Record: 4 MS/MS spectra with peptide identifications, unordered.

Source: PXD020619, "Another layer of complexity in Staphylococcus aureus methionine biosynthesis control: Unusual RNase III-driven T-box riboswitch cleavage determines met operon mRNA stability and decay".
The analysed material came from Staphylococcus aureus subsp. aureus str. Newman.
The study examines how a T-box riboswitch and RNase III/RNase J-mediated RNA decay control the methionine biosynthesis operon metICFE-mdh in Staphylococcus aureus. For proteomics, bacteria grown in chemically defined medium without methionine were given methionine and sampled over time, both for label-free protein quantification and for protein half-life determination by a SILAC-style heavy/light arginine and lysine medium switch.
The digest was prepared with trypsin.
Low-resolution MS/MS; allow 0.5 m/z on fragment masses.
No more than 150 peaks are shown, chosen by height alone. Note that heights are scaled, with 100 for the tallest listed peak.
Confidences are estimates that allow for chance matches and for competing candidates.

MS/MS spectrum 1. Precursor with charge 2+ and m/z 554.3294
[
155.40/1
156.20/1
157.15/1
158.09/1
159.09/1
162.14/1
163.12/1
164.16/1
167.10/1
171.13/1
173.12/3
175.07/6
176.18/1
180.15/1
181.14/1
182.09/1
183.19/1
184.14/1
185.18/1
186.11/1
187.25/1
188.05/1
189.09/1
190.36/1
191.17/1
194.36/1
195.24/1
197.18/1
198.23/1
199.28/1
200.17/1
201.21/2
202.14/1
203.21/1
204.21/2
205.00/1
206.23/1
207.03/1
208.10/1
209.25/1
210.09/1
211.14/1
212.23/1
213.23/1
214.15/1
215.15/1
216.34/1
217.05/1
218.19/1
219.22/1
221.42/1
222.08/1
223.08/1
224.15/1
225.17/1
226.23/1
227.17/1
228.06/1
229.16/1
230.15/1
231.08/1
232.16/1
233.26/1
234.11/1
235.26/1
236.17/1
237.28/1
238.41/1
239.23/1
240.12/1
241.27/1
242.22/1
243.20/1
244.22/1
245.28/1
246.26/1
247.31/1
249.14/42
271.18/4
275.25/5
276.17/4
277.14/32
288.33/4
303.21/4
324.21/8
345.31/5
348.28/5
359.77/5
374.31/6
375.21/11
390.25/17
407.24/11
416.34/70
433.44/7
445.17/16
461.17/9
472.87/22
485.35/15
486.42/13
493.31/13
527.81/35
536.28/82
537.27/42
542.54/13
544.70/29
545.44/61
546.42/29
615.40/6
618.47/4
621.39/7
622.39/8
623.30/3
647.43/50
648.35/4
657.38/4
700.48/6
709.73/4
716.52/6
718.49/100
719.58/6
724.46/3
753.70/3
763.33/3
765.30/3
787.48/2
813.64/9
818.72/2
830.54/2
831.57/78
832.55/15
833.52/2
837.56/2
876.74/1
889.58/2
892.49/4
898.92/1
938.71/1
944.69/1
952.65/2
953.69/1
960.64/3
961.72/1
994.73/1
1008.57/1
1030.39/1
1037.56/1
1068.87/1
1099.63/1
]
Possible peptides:
  YLIATTAAKR (prob. 0.99)
Mods: none
Neutral mass: 1106.644 Da
Matched peaks: 175.07 (y1), 249.14 (a2), 277.14 (b2), 303.21 (y2), 324.21 (y6²⁺), 359.77 (y7²⁺), 374.31 (y3), 390.25 (b3), 407.24 (y8-H2O²⁺), 416.34 (y8²⁺), 433.44 (a4), 445.17 (y4), 461.17 (b4), 472.87 (y9²⁺), 545.44 (prec-H2O²⁺), 647.43 (y6), 648.35 (y6 M+1), 700.48 (y7-H2O), 716.52 (b7-H2O), 718.49 (y7), 719.58 (y7 M+1), 787.48 (b8-H2O), 831.57 (y8), 832.55 (y8 M+1)

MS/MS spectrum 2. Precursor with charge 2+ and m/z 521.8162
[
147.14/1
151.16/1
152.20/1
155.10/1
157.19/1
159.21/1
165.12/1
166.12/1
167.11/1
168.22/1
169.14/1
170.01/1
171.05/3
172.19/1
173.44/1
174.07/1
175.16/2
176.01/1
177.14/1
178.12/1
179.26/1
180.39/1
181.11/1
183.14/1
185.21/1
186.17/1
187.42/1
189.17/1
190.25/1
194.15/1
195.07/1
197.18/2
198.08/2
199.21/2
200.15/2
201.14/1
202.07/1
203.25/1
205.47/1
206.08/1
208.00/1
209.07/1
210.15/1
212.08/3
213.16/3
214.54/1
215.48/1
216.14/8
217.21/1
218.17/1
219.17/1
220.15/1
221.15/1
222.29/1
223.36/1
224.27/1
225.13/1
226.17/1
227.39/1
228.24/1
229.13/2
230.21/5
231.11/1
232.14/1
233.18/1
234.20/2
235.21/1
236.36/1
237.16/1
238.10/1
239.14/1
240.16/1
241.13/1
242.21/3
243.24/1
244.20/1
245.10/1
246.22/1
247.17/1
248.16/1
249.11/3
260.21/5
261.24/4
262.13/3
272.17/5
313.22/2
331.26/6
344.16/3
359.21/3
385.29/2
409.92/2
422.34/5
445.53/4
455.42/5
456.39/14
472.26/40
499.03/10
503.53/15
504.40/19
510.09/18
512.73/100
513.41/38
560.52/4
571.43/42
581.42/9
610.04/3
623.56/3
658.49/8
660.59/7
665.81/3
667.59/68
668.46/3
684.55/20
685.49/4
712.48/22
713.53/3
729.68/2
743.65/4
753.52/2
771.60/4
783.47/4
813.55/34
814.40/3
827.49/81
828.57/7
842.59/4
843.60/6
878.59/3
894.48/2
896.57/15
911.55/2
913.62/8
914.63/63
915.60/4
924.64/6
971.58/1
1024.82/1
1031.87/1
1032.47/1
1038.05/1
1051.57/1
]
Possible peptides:
  KTEIVSIPR (prob. 0.99)
Mods: none
Neutral mass: 1041.618 Da
Matched peaks: 230.21 (b2), 272.17 (y2), 331.26 (a3), 359.21 (b3), 385.29 (y3), 472.26 (y4), 512.73 (prec-H2O²⁺), 571.43 (y5), 658.49 (b6), 684.55 (y6), 685.49 (y6 M+1), 753.52 (b7-H2O), 771.60 (b7), 813.55 (y7), 814.40 (y7 M+1), 896.57 (y8-H2O), 914.63 (y8), 915.60 (y8 M+1)

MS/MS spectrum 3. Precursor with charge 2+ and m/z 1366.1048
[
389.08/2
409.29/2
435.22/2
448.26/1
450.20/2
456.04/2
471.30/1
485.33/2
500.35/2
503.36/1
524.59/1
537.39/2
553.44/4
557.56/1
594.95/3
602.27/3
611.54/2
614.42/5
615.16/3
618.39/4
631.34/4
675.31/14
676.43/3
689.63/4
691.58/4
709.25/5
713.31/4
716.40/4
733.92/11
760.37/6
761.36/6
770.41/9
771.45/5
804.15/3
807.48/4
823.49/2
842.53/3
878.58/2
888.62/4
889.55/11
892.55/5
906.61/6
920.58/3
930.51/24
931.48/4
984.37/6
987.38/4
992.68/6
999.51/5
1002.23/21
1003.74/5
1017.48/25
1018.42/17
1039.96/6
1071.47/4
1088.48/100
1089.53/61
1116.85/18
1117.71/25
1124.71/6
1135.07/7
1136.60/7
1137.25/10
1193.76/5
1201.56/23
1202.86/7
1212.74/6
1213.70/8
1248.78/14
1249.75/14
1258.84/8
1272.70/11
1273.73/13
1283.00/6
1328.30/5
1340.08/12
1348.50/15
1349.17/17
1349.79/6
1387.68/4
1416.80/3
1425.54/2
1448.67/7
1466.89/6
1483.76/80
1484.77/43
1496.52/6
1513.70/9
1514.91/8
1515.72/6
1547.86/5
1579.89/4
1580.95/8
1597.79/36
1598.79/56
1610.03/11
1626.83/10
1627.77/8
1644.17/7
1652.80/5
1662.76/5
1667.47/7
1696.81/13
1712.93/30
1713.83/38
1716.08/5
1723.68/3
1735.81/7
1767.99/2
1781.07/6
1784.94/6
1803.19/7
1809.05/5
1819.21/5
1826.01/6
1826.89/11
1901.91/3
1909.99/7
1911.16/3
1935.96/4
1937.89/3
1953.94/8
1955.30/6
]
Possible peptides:
  QSLMGGGFQIDNPNAIASC[Carbamidomethyl]GC[Carbamidomethyl]GSSFR (prob. 0.99)
Mods: carbamidomethylation on C19 and carbamidomethylation on C21
Neutral mass: 2730.195 Da
Matched peaks: 409.29 (y3), 500.35 (b5-NH3), 553.44 (y5), 614.42 (b7-NH3), 631.34 (b7), 713.31 (y6), 760.37 (b8-H2O), 761.36 (b8-NH3), 770.41 (y7), 771.45 (y7 M+1), 878.58 (a9), 888.62 (b9-H2O), 889.55 (b9-NH3), 906.61 (b9), 930.51 (y8), 931.48 (y8 M+1), 999.51 (y9-H2O), 1017.48 (y9), 1018.42 (y9 M+1), 1071.47 (y10-NH3), 1088.48 (y10), 1089.53 (y10 M+1), 1117.71 (b11-NH3), 1136.60 (y22²⁺), 1201.56 (y11), 1248.78 (b12), 1249.75 (b12 M+1), 1258.84 (y24²⁺), 1272.70 (y12), 1483.76 (y14), 1484.77 (y14 M+1), 1513.70 (b15-NH3), 1597.79 (y15), 1626.83 (b16-NH3), 1627.77 (b16-NH3 M+1), 1712.93 (y16), 1713.83 (y16 M+1), 1784.94 (b18-NH3), 1826.01 (y17), 1935.96 (y18-H2O), 1953.94 (y18)

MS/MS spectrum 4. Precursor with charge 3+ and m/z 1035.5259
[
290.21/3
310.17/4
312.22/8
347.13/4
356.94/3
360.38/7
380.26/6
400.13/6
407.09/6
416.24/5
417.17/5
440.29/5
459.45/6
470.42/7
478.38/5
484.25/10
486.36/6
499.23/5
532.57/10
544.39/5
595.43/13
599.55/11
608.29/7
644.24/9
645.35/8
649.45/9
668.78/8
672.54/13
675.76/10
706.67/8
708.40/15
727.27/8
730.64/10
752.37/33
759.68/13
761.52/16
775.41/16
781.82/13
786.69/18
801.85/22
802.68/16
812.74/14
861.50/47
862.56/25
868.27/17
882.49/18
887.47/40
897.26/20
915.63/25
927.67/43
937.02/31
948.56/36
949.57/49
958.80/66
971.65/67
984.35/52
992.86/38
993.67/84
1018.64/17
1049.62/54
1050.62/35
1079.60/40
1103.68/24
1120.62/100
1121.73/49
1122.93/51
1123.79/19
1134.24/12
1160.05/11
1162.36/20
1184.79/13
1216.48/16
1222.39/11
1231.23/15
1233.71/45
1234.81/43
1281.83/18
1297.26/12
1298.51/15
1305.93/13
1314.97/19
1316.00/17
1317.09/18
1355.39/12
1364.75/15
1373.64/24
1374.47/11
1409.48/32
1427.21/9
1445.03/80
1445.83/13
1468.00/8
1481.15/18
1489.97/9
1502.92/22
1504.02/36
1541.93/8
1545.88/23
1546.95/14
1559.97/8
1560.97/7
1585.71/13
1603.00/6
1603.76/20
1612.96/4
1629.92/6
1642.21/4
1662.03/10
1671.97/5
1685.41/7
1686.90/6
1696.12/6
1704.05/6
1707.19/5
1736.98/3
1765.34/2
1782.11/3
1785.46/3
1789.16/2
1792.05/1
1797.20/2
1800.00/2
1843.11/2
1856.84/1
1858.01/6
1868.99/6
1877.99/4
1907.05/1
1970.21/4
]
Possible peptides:
  AAEKAGIEGLDEFLTGPTAIATSSEDAVAAAK (prob. 0.90)
Mods: none
Neutral mass: 3103.556 Da
Matched peaks: 360.38 (y4), 459.45 (y5), 752.37 (y16²⁺ or b8-H2O), 801.85 (b16²⁺), 861.50 (y9), 862.56 (y9 M+1), 887.47 (y19²⁺), 927.67 (b19-H2O²⁺), 948.56 (y10), 992.86 (b20²⁺), 1049.62 (y11), 1050.62 (y11 M+1), 1103.68 (y12-NH3), 1120.62 (y12), 1121.73 (y12 M+1), 1122.93 (b23²⁺), 1184.79 (b12), 1233.71 (y13), 1234.81 (y13 M+1), 1373.64 (b28²⁺), 1502.92 (y16), 1545.88 (b15), 1546.95 (b15 M+1), 1559.97 (y17), 1560.97 (y17 M+1), 1603.00 (b16)